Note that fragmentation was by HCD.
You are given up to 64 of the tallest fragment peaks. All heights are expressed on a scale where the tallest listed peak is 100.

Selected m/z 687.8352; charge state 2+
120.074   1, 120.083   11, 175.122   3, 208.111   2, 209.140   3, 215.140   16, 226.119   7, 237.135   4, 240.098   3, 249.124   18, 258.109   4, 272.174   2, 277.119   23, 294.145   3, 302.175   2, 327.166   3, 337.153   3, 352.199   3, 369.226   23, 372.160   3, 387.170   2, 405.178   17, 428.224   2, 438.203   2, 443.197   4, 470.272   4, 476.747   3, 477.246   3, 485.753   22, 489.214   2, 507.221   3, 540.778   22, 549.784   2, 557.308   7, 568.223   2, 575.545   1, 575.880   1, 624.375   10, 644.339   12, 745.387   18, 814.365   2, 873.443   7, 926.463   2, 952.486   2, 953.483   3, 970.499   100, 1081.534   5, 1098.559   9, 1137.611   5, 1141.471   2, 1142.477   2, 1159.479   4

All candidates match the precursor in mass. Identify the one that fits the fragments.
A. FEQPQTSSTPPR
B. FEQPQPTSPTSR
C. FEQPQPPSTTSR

(A)

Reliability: almost certain
Peaks accounted for: 120.083 (Imm-F), 175.122 (y1), 226.119 (QP internal), 240.098 (EQ-H2O internal), 249.124 (a2), 258.109 (EQ internal), 272.174 (y2), 277.119 (b2), 327.166 (PQT internal), 352.199 (y3-NH3), 369.226 (y3), 387.170 (b3-H2O), 405.178 (b3), 428.224 (y8-H2O^2), 470.272 (y4), 476.747 (y9-H2O^2), 477.246 (y9-H2O^2 isotope), 485.753 (y9^2), 540.778 (y10-H2O^2), 549.784 (y10^2), 557.308 (y5), 644.339 (y6), 745.387 (y7), 873.443 (y8), 952.486 (y9-H2O), 970.499 (y9), 1081.534 (y10-NH3), 1098.559 (y10)